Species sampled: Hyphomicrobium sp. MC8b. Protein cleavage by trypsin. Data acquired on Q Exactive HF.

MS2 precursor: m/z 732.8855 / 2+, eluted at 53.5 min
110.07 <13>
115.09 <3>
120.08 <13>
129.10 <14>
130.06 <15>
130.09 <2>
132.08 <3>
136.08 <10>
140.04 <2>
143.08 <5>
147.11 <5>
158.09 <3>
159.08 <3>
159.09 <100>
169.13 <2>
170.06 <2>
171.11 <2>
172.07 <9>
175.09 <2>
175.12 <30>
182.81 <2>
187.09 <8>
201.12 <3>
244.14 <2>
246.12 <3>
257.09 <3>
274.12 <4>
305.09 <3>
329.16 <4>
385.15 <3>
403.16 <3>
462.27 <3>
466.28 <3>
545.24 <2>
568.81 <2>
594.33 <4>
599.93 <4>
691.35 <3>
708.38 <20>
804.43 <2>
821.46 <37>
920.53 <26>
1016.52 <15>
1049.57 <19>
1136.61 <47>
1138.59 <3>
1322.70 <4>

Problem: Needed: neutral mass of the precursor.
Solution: The expression (m/z − 1.00728) × 2 evaluates to 1463.756 Da.

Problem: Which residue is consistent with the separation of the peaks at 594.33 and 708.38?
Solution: The spacing comes out at 114.05. That corresponds to asparagine (N), residue mass 114.04.

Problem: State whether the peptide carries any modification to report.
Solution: No, there is none to report.

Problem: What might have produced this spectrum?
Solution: AAWSEVLNQYKR
Conf.: 99%

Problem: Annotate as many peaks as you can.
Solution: 115.09 is a2, 136.08 is immonium Y, 143.08 is b2, 158.09 is y1-NH3, 159.09 is immonium W, 175.12 is y1, 246.12 is int(WS-CO), 274.12 is int(WS), 329.16 is b3, 403.16 is int(WSE), 466.28 is y3, 545.24 is b5, 568.81 is y9^2, 594.33 is y4, 691.35 is y5-NH3, 708.38 is y5, 804.43 is y6-NH3, 821.46 is y6, 920.53 is y7, 1049.57 is y8, 1136.61 is y9, 1322.70 is y10